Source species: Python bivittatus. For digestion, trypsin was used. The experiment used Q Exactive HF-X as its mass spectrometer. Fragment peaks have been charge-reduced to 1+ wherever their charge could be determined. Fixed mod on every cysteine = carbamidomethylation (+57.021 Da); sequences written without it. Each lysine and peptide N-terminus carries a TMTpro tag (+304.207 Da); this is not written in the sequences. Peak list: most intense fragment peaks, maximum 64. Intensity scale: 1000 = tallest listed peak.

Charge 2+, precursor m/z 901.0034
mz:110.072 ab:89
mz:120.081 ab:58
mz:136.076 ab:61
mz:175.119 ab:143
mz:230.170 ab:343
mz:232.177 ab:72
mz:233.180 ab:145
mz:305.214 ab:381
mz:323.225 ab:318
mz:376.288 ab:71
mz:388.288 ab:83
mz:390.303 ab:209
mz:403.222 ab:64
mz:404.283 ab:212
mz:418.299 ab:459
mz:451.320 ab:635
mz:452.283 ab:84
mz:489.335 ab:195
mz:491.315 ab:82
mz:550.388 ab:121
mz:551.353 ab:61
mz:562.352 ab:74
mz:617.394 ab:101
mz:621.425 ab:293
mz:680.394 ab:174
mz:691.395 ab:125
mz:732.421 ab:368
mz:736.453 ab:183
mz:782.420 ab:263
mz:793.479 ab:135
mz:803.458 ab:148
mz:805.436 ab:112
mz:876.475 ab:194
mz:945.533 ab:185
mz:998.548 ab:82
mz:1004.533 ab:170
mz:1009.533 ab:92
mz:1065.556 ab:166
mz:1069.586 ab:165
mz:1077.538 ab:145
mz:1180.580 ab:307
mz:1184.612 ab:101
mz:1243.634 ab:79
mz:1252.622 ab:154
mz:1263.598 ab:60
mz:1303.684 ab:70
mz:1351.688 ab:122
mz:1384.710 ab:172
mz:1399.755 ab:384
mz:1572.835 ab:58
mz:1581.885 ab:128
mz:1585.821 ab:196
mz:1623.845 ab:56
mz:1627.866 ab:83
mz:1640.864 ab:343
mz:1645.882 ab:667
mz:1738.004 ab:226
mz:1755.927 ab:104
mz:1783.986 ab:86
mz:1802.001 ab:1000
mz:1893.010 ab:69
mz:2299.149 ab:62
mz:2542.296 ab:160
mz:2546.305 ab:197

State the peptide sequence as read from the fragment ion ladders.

The precursor at m/z 901.0034 with charge 2+ has a neutral mass of 1799.992 Da.

y ladder (C-terminus first), start = water + proton (19.018):
y1 451.320: +432.302 = K(+304.21)
y2 550.388: +99.068 = V
y3 621.425: +71.037 = A
y4 736.453: +115.028 = D
y6 998.548: +262.095 = a mass that would fit D + F, or M + M
y7 1069.586: +71.038 = A
y8 1184.612: +115.026 = D
Last y ion to whole peptide (MH+): 616.39 = a gap, not read here

The b-ion series, read from the N-terminus, with a start of 1.007 (one proton):
b1 418.299: +417.292 = L/I with the terminal +304.21
b2 489.335: +71.036 = A
b3 617.394: +128.059 = Q
b4 732.421: +115.027 = D
b5 803.458: +71.037 = A
b7 1065.556: +262.098 = a mass that would fit D + F, or M + M
b8 1180.580: +115.024 = D
Spacing between the final b ion and MH+ minus water: 602.41 = a gap, not read here

Putting the steps together: LAQDA<gap 262.098>DAVK. This is not a full sequence. L = Leu or Ile.

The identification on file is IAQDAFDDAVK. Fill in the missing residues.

262.098 Da is FD, whose residues add up to 262.095.
Whole peptide: calculated 1799.991 Da, measured 1799.992.

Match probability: 99%
Annotation:
451.320 y1 +K
550.388 y2 +V
621.425 y3 +A
736.453 y4 +D
998.548 y6 +FD
1069.586 y7 +A
1184.612 y8 +D
418.299 b1 +I
489.335 b2 +A
617.394 b3 +Q
732.421 b4 +D
803.458 b5 +A
1065.556 b7 +FD
1180.580 b8 +D
390.303 a1
120.081 imm. F
305.214 tag ion